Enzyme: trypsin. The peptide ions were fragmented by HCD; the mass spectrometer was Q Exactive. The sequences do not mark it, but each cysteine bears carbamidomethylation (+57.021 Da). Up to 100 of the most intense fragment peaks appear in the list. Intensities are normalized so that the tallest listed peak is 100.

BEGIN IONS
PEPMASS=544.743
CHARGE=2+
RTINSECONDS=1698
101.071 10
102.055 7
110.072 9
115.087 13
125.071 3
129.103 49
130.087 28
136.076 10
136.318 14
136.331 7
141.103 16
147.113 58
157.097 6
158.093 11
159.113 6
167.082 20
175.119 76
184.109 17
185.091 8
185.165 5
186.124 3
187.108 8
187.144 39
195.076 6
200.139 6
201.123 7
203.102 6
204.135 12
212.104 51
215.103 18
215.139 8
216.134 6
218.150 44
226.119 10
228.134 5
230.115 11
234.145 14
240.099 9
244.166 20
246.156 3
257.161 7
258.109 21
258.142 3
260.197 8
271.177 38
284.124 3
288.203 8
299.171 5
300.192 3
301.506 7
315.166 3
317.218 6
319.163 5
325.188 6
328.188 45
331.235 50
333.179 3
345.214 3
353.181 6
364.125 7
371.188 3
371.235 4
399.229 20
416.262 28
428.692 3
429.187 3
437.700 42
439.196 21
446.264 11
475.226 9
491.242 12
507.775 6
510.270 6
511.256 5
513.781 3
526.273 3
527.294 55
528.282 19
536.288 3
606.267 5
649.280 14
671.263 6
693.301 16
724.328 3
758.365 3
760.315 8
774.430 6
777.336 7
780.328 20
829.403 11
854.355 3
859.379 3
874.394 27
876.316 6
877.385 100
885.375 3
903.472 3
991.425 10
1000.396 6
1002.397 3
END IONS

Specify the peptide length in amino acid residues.
10 residues long.

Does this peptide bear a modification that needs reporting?
No modification to report.

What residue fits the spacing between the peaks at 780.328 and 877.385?
The peaks are 97.057 apart, matching proline (P) with residue mass 97.053.

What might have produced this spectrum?
PNPSSDMNAR, near certain

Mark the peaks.
y1-NH3 = 158.093; y1 = 175.119; a2 = 184.109; b2-NH3 = 195.076; b2 = 212.104; y2 = 246.156; y8++ = 439.196; y4 = 491.242; y5 = 606.267; y6 = 693.301; y7 = 780.328; y8-H2O = 859.379; y8 = 877.385; y9 = 991.425

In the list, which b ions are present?
b2.

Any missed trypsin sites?
None present.